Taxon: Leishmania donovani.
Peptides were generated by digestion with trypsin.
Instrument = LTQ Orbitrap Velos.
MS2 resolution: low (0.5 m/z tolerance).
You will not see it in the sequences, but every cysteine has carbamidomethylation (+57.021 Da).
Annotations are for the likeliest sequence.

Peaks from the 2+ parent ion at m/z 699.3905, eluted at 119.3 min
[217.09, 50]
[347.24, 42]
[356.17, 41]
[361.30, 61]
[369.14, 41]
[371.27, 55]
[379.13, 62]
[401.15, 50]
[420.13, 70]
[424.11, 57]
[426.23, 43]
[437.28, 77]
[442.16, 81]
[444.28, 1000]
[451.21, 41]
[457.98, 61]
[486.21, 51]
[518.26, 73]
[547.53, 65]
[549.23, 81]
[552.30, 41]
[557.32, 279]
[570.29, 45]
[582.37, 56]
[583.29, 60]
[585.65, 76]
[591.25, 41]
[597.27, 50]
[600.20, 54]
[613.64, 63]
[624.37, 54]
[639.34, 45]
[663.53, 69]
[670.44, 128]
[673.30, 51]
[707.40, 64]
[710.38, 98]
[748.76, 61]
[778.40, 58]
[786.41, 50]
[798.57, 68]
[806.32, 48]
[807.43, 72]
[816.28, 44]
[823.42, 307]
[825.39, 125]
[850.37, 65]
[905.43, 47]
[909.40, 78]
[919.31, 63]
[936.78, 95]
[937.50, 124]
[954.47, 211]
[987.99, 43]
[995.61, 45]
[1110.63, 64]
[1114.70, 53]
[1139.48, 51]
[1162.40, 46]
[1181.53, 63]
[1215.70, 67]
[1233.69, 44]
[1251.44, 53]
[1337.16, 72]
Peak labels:
ion	m/z
y3 +SIK	347.24
y4 +P	444.28
y5 +L	557.32
y6 +I	670.44
y7 +Q	798.57
y10²⁺ +LNN	570.29
b4	486.21
b5 +N	600.20
b8 +QIL	954.47
y4-H2O	426.23
b5-H2O	582.37
b5-NH3	583.29
b6-H2O	710.38
b7-H2O	823.42
b8-NH3	937.50
b11-H2O	1233.69
Match: EELNNQILPSIK
Reliability: 0.99
Other candidates: none in contention
Modifications: none
Calculated mass: 1396.7562 Da
Precursor error: +7.3 ppm
Intensity explained: 48%
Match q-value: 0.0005
Observed mass: 1396.766 Da
Order not fixed by the main ion series: L3-N4, S10-K12